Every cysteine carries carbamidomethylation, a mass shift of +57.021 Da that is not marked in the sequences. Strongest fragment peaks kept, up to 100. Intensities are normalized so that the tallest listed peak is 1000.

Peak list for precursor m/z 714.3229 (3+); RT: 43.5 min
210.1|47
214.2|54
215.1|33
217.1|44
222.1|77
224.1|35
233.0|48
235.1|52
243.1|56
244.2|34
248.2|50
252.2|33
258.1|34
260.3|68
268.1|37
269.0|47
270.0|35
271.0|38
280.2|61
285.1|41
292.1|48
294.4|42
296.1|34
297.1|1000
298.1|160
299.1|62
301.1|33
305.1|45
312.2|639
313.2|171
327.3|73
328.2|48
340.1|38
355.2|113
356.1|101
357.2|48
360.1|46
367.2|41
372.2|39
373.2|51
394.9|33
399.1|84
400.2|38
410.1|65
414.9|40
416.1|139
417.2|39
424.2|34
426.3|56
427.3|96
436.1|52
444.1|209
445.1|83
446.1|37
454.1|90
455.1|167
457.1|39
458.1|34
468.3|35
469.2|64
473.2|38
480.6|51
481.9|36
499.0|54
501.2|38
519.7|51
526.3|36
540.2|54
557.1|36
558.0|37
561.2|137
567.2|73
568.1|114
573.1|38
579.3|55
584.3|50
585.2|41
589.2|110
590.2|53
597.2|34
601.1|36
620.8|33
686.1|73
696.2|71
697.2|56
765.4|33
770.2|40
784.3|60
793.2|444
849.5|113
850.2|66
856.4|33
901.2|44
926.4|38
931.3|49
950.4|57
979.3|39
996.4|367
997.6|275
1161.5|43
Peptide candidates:
#1 (pyro)-QGQFLGCSFHPELTEDHR: high
PTMs: cyclisation to pyroglutamate on the N-terminus
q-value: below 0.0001
From protein: Pyridoxal 5'-phosphate synthase subunit PdxT (pdxT, P37528)
Residues: 161-178
Protein's organism: Bacillus subtilis
Measured neutral mass: 2139.947 Da
Stretches of unproven order: Q1-Q3, L5-H10, P11-E15, H17-R18
What each peak is:
312.2,y2
427.3,y3
996.4,y8
297.1,b3
444.1,b4
416.1,a4
793.2,y13^2 or b14^2
445.1,b4 M+1
997.6,y8 M+1

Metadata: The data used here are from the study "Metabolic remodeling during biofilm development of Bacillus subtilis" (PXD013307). Origin (species): Bacillus subtilis subsp. subtilis NCIB 3610 = ATCC 6051 = DSM 10. Sample conditions: strain: NCIB 3610; material: pellicle biofilm cells; time: 32 h. Digested with trypsin. Fragmentation by HCD. MS2 resolution: low (0.5 m/z tolerance).